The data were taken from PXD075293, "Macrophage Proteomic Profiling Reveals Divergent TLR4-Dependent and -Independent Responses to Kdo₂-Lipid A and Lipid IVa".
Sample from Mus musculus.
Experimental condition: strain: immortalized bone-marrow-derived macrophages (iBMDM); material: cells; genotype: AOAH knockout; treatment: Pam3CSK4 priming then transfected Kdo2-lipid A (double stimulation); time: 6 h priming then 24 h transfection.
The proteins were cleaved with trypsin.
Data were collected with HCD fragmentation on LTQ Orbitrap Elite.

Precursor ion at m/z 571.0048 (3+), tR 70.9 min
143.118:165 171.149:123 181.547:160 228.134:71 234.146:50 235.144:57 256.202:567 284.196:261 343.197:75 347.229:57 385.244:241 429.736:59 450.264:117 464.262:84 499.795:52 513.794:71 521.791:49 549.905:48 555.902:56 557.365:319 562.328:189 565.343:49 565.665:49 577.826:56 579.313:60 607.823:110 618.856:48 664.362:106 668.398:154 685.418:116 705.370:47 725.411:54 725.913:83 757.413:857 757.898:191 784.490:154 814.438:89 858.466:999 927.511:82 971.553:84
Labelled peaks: 234.146 y(2), 343.197 b(5)^2+, 347.229 y(3), 464.262 b(7)^2+, 513.794 b(8)^2+, 557.365 y(5), 577.826 b(9)^2+, 668.398 y(6)-NH3, 685.418 y(6), 784.490 y(7), 814.438 b(6), 927.511 b(7)
Sequences that fit:
1) K[+57.0215]KELEEIVQPIISK	0.25
2) KK[+57.0215]ELEEIVQPIISK	0.15
3) [+57.0215]-KKELEEIVQPIISK	0.15
4) KKE[+57.0215]LEEIVQPIISK	0.05
5) anything else	0.40
Same sequence; the site is what is uncertain.
Measured neutral mass: 1709.993 Da